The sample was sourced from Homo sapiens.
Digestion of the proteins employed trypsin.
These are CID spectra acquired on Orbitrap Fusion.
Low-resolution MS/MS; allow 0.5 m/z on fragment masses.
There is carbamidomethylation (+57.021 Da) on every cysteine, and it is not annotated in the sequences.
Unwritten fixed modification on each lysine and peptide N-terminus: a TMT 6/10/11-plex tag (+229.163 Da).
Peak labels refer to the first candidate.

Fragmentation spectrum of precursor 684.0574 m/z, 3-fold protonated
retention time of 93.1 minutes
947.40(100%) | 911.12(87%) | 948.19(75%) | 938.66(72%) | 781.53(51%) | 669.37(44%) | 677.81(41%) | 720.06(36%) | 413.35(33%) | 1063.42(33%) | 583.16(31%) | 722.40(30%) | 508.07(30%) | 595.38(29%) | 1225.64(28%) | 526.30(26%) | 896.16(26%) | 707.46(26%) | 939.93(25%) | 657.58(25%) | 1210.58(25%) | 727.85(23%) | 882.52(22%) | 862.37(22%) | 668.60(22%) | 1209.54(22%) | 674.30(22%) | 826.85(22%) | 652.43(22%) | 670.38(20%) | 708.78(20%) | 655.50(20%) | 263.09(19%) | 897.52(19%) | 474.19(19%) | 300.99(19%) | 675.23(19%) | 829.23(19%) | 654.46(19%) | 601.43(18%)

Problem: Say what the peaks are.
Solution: 263.09: y_4²⁺, 413.35: y_7²⁺, 526.30: b_3, 595.38: y_5-NH3, 720.06: b_12²⁺, 781.53: b_6, 826.85: y_15²⁺, 862.37: y_16²⁺, 882.52: b_7, 938.66: b_16²⁺, 1225.64: b_10

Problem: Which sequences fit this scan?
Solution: PAQGVVTTLENVSPPRR - very strong

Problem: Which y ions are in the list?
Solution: y4, y7, y15 and y16.